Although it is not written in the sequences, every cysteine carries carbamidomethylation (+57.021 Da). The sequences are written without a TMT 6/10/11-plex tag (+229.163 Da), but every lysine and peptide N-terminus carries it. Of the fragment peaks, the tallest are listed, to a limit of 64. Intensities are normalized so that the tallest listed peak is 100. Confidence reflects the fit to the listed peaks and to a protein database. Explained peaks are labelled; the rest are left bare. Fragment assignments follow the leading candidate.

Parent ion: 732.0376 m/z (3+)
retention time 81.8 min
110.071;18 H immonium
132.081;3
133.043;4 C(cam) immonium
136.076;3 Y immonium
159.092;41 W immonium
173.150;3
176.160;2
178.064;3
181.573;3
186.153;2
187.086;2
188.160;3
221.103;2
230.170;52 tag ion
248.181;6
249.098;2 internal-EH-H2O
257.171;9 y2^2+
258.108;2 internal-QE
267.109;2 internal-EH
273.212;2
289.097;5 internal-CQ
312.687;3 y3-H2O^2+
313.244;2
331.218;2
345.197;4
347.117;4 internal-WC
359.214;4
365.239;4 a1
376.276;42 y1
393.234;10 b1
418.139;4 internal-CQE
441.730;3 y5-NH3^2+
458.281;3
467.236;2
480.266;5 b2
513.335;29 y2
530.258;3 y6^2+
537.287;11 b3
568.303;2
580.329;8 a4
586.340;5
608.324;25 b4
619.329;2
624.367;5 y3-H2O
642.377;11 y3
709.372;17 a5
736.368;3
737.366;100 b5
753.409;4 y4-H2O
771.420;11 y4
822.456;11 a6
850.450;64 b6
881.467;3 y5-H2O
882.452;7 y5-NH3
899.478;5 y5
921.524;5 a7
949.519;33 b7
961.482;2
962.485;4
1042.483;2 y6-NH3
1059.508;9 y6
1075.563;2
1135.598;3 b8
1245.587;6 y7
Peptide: YSGAELVWCQEEHK (prob. 99%)
Modified residues: only the fixed ones; Elemental formula: C92[13C]8H150N22[15N]2O29S; Theoretical neutral mass: 2193.0930 Da; Mass error: -0.9 ppm; Explained intensity: 89%; Cleavages seen: 13 of 13; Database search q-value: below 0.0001; Protein: 2-oxoglutarate dehydrogenase-like, mitochondrial (Ogdhl, E9Q7L0); Protein positions: 953-966; Organism: Mus musculus; Order taken from the database: none

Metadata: Taxon: Mus musculus. Sample conditions: strain: C57BL/6J background; material: hippocampus; time: postnatal day 20; extract: total proteome (phospho-enrichment flow-through), high-pH reversed-phase fraction; tmt mix: 5 control and 5 Ndr1/2 double knockout hippocampi; fraction: high-pH fraction 4. Digested with trypsin. Mass spectrometer: Orbitrap Eclipse. Fragmentation method: HCD.